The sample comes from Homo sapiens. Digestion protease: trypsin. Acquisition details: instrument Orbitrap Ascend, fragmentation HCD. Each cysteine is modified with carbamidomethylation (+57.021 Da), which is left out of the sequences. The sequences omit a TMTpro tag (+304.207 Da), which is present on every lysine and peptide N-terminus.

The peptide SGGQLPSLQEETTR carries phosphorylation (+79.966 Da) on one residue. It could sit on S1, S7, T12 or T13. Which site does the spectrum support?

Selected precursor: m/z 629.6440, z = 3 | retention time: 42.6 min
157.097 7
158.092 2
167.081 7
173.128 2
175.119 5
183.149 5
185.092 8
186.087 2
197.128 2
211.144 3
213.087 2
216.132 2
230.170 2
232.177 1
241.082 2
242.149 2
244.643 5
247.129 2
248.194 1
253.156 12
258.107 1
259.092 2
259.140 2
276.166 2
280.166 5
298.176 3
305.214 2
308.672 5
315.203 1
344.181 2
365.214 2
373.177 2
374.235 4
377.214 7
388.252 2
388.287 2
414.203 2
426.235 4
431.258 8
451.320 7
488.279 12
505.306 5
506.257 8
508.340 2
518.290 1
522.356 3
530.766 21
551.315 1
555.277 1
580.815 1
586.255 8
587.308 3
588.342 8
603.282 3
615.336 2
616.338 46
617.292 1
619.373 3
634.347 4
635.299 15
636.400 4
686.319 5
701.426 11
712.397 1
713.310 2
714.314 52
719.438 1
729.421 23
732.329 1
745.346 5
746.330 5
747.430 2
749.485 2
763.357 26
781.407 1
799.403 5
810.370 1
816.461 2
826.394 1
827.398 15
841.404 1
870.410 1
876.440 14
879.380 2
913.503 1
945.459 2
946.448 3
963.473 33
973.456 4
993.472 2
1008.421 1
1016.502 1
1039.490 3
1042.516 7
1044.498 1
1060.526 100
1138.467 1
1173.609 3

The site that agrees with b4 at 714.314, y8 at 963.473 and y9 at 1060.526 is S1 and not S7. Take b4 at 714.314, y8 at 963.473 and y9 at 1060.526: this evidence fits S1 and not T12. Checked against b4 at 714.314, y8 at 963.473 and y9 at 1060.526: S1 fits, no fit for T13. Assigned site S1: S[Phospho]GGQLPSLQEETTR.

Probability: 99%
Fragment matches:
- PS-CO internal, 157.097
- y1-NH3, 158.092
- PS-H2O internal, 167.081
- y1, 175.119
- LP-CO internal, 183.149
- PS internal, 185.092
- GQ internal, 186.087
- LP internal, 211.144
- EE-H2O internal, 241.082
- QL internal, 242.149
- QE internal, 258.107
- EE internal, 259.092
- y2-NH3, 259.140
- y2, 276.166
- LPS-H2O internal, 280.166
- LPS internal, 298.176
- tag ion, 305.214
- y6-H2O^2, 373.177
- y3, 377.214
- QLPS internal, 426.235
- b2-H3PO4, 431.258
- b3-H3PO4, 488.279
- y4, 506.257
- y9^2, 530.766
- PSLQE internal, 555.277
- b3, 586.255
- y10^2, 587.308
- b4-H3PO4, 616.338
- y5-H2O, 617.292
- y5, 635.299
- a4, 686.319
- b4, 714.314
- b5-H3PO4, 729.421
- y6-H2O, 745.346
- y6-NH3, 746.330
- y6, 763.357
- a5, 799.403
- b5-NH3, 810.370
- b5, 827.398
- y7, 876.440
- b7-H3PO4, 913.503
- y8-H2O, 945.459
- y8-NH3, 946.448
- y8, 963.473
- b7-H2O, 993.472
- y9-H2O, 1042.516
- y9, 1060.526
- y10, 1173.609